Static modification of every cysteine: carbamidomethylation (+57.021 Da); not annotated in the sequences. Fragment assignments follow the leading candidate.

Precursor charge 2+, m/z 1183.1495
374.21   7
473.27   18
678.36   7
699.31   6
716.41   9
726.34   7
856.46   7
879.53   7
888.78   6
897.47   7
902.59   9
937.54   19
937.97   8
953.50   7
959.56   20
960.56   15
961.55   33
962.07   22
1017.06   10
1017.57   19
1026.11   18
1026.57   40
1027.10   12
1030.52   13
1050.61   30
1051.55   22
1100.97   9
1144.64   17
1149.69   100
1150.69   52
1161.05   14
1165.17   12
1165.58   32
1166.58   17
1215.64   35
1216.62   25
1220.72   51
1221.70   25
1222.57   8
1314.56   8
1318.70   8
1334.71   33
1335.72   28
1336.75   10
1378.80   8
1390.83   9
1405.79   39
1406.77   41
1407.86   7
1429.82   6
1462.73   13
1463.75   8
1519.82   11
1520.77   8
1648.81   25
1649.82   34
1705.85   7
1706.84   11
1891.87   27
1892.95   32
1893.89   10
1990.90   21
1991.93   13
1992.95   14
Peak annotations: 374.21 -> y3; 473.27 -> y4; 716.41 -> y7; 902.59 -> y9; 959.56 -> y10; 1030.52 -> y11; 1144.64 -> y12; 1215.64 -> y13; 1314.56 -> y14; 856.46 -> y17++; 961.55 -> y19++; 1026.11 -> y20++; 937.54 -> b8; 1050.61 -> b9; 1149.69 -> b10; 1220.72 -> b11; 1334.71 -> b12; 1405.79 -> b13; 1462.73 -> b14; 1519.82 -> b15; 1648.81 -> b16; 1705.85 -> b17; 1891.87 -> b19; 699.31 -> y7-NH3; 1017.06 -> y20-H2O++; 960.56 -> y10 isotope; 1051.55 -> b9 isotope; 1150.69 -> b10 isotope; 1216.62 -> y13 isotope; 1221.70 -> b11 isotope; 1335.72 -> b12 isotope; 1406.77 -> b13 isotope; 1463.75 -> b14 isotope; 1520.77 -> b15 isotope; 1892.95 -> b19 isotope
Likeliest peptide: AIEEPLRQIVANAGGEGSVVLNK selected as M+1
Confidence in the match: 90%
Modified residues: none; Explained intensity: 68%; Cleavages seen: 15 of 22; Precursor neutral mass: 2364.284 Da (M+1 peak); Stretches of unproven order: A1-E3, P5-L6, R7-Q8, S18-V19, L21-K23

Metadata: Protease: trypsin. Instrument for these spectra: LTQ Orbitrap Elite. Low-resolution MS/MS; allow 0.5 m/z on fragment masses.